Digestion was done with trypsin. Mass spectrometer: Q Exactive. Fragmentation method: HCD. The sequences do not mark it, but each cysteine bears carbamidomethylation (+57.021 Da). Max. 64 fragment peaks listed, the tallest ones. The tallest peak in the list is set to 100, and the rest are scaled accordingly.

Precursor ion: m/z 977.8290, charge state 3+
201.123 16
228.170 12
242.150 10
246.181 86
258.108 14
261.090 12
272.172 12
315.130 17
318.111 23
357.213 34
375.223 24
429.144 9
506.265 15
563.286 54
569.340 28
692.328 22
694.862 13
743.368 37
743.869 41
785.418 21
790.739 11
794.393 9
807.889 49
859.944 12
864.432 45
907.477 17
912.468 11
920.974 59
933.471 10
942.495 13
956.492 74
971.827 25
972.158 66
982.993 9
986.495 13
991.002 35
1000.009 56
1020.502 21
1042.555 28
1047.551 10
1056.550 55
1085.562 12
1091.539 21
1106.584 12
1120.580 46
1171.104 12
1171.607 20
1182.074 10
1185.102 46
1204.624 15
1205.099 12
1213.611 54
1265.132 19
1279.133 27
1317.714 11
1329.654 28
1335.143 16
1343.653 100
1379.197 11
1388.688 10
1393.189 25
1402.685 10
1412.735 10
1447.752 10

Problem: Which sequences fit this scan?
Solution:
1. RAVIESENSVERDELLASLQEGMEVK [very strong, 99%]

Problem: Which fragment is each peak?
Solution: 246.181: y(2); 375.223: y(3); 506.265: y(4); 563.286: y(5); 692.328: y(6); 933.471: y(8); 1020.502: y(9); 1091.539: y(10); 1204.624: y(11); 1317.714: y(12); 1182.074: y(21)^2; 569.340: b(5); 785.418: b(7); 986.495: b(9); 1085.562: b(10); 743.368: b(13)^2; 807.889: b(14)^2; 864.432: b(15)^2; 920.974: b(16)^2; 956.492: b(17)^2; 1000.009: b(18)^2; 1056.550: b(19)^2; 1120.580: b(20)^2; 1185.102: b(21)^2; 1213.611: b(22)^2; 1279.133: b(23)^2; 1343.653: b(24)^2; 1393.189: b(25)^2; 228.170: y(2)-18; 357.213: y(3)-18; 912.468: b(16)-17^2; 991.002: b(18)-18^2; 1047.551: b(19)-18^2; 1205.099: b(22)-17^2; 1335.143: b(24)-17^2; 971.827: p-18^3; 972.158: p-17^3; 201.123: int SL; 242.150: int LQ; 258.108: int QE; 261.090: int ME; 315.130: int QEG; 318.111: int EGM; 743.869: b(13)^2 M+1